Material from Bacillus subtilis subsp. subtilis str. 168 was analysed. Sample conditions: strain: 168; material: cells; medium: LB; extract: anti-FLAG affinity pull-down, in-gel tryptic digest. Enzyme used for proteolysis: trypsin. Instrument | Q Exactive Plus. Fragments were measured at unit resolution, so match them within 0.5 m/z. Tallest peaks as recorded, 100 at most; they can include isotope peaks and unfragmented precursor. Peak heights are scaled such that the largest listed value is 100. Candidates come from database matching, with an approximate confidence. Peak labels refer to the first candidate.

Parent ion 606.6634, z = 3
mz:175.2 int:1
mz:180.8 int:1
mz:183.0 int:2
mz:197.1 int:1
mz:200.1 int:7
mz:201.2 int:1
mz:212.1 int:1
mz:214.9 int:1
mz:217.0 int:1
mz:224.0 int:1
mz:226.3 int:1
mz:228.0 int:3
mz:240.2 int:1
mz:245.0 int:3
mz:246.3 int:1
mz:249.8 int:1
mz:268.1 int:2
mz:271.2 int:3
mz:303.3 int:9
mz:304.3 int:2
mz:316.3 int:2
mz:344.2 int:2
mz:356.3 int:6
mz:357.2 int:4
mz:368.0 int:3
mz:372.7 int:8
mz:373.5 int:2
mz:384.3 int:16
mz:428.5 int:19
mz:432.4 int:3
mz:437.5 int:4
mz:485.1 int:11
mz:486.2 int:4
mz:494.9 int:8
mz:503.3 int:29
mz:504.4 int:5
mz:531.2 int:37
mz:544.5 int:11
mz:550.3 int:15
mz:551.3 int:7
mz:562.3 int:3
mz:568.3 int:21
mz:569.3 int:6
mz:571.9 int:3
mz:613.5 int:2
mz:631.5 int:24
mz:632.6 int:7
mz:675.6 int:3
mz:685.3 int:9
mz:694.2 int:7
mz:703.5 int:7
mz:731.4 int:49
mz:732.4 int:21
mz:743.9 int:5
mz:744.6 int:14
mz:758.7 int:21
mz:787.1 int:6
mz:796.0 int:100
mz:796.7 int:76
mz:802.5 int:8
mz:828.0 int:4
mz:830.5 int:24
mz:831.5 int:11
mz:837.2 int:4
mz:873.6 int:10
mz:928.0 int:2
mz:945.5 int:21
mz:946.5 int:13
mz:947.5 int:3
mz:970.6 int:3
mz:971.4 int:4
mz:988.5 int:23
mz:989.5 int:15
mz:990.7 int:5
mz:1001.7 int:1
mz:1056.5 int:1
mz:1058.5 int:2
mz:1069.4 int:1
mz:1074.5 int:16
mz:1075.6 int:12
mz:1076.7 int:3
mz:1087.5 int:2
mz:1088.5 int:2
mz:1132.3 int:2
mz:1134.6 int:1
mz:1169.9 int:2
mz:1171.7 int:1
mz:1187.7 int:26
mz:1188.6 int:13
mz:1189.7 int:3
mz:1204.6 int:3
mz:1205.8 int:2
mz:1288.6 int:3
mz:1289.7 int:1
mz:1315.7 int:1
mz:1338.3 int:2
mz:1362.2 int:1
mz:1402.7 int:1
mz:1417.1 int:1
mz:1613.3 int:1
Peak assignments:
303.3	y3+
432.4	y4+
503.3	y5+
631.5	y6+
316.3	y6++
744.6	y7+
372.7	y7++
873.6	y8+
437.5	y8++
988.5	y9+
494.9	y9++
1087.5	y10+
544.5	y10++
271.2	b2+
384.3	b3+
568.3	b5+
731.4	b6+
830.5	b7+
945.5	b8+
1074.5	b9+
1187.7	b10+
1315.7	b11+
694.2	b12++
758.7	b13++
787.1	b14++
428.5	y8-H2O++
970.6	y9-H2O+
550.3	b5-H2O+
356.3	a3+
703.5	a6+
802.5	a7+
685.3	b12-H2O++ or b12-NH3++
504.4	y5+ isotope
569.3	b5+ isotope
632.6	y6+ isotope
732.4	b6+ isotope
946.5	b8+ isotope
989.5	y9+ isotope
1075.6	b9+ isotope
1088.5	y10+ isotope
1188.6	b10+ isotope
Interpretation: RNLPSYVDELKAEGVK 99%
PTMs: none; Elemental formula: C80H132N22O26; Theoretical neutral mass: 1816.9683 Da; Source protein: 23S rRNA (guanosine(2553)-2'-O)-methyltransferase RlmP (rlmP, P94538); Position in protein: 163-178; Organism: Bacillus subtilis; Observed mass: 1816.968 Da; Residues the ladder does not order: R1-N2, P4-S5, V15-K16